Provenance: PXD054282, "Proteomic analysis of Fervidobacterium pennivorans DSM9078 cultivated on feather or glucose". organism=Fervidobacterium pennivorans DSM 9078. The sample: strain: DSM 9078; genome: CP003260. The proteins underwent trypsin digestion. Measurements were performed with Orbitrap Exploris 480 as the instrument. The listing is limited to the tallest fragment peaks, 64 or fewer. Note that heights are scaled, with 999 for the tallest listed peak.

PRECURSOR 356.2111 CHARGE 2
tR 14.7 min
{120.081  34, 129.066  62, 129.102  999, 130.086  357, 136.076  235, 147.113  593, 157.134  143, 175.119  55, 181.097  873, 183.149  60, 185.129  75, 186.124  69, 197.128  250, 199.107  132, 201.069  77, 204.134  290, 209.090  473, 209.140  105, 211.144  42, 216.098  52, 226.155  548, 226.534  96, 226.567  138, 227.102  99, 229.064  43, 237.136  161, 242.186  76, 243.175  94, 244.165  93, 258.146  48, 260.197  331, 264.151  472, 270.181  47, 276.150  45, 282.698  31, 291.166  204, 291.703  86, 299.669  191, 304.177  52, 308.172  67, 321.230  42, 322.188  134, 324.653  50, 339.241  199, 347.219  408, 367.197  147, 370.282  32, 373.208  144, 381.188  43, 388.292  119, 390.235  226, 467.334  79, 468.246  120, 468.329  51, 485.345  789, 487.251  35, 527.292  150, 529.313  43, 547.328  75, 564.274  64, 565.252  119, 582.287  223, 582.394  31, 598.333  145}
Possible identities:
#1 LAHVSGK - 0.99
Modified residues: none | Formula: C31H54N10O9 | Explained intensity: 38% | Backbone bonds with an ion: 6 of 6 | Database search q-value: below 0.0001 | Neutral mass: 710.408 Da
Fragment assignments:
ion	m/z
y1+	147.113
y2+	204.134
y3+	291.166
y4+	390.235
y5+	527.292
y5++	264.151
y6+	598.333
y6++	299.669
b2+	185.129
b3+	322.188
y1-H2O+	129.102
y1-NH3+	130.086
y2-H2O+	186.124
y4-NH3+	373.208
b3-H2O+	304.177
a2+	157.134
int. AHV	308.172
int. HVSG	381.188